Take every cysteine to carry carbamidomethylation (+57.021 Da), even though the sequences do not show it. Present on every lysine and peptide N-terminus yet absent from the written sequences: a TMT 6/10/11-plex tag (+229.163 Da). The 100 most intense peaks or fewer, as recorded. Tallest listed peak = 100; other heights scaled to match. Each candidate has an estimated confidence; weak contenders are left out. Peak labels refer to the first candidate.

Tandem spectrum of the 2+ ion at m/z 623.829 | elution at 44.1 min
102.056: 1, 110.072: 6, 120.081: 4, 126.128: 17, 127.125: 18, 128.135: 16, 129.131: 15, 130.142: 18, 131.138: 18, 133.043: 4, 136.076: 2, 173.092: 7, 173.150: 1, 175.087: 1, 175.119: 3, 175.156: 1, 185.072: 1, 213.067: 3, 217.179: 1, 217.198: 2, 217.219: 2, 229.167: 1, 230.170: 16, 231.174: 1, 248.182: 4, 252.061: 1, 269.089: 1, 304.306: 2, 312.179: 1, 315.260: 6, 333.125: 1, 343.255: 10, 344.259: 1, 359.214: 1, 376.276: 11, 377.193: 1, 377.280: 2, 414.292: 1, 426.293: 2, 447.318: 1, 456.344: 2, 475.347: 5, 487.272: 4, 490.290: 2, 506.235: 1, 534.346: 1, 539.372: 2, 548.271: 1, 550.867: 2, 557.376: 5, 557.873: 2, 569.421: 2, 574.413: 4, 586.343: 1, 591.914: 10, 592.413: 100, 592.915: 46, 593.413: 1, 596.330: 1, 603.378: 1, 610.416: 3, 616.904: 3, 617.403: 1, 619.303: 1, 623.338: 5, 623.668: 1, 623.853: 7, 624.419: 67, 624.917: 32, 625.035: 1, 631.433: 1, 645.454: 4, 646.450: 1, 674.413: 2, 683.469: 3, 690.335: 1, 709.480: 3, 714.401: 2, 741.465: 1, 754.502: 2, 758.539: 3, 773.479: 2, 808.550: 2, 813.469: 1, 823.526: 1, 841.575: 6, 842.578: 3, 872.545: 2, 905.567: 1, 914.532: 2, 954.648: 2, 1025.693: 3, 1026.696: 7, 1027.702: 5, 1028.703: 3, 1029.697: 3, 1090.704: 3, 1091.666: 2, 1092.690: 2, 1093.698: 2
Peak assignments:
130.142  reporter
127.125  reporter
131.138  reporter
126.128  reporter
128.135  reporter
230.170  tag ion
129.131  reporter
343.255  b1
173.092  y2
315.260  a1
133.043  imm. C(cam)
683.469  b4
456.344  b2
569.421  b3
754.502  b5
914.532  b6
231.174  tag ion isotope
333.125  y3
344.259  b1 isotope
Suggested sequence: ILLNACCPG
Certainty: 85%
PTMs: only the fixed ones
Theoretical neutral mass: 1245.6413 Da
Observed mass: 1245.643 Da
Residues whose order the peaks leave open: P8-G9

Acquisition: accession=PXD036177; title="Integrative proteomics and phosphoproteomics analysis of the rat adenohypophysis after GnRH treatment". Sampled organism(s): Rattus norvegicus. Conditions of this sample: material: adenohypophysis; multiplexed conditions: negative control and GnRH (gonadorelin) treated. The digestion used trypsin. The peptide ions were fragmented by HCD; the mass spectrometer was Q Exactive HF.